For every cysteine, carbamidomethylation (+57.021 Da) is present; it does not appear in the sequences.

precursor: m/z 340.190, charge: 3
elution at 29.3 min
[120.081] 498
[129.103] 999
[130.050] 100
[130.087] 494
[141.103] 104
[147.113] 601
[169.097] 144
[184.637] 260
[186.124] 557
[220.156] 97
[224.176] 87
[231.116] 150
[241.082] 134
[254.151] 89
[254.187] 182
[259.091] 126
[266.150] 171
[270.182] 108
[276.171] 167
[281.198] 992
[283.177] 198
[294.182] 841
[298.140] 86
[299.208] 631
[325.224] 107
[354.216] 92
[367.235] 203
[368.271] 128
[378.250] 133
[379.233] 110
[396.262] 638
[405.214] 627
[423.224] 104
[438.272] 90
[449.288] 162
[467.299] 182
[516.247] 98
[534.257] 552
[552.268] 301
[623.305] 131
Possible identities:
1) GKLPAEEFK (confidence 99%)
Theoretical neutral mass: 1017.5495 Da; Intensity explained: 81%; Source protein: Bifunctional polynucleotide phosphatase/kinase (PNKP, Q96T60); Protein positions: 225-233; Protein's organism: Homo sapiens; Neutral mass: 1017.548 Da; Order not shown by the fragments: G1-K2
Fragment annotation: [(129.103, "y1-H2O+"), (281.198, "b3-H2O+"), (294.182, "y2+"), (396.262, "b4+"), (299.208, "b3+"), (405.214, "y3-H2O+"), (147.113, "y1+"), (186.124, "b2+"), (534.257, "y4-H2O+"), (120.081, "Imm-F"), (130.087, "y1-NH3+"), (552.268, "y4+"), (467.299, "b5+"), (276.171, "y2-H2O+"), (449.288, "b5-H2O+"), (169.097, "b2-NH3+"), (241.082, "EE-H2O internal"), (378.250, "b4-H2O+"), (623.305, "y5+"), (259.091, "EE internal"), (379.233, "b4-NH3+"), (423.224, "y3+"), (141.103, "b3-H2O++"), (298.140, "PAE internal")]

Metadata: Organism: Homo sapiens. Digestion was done with trypsin. Tandem mass spectra were obtained by HCD.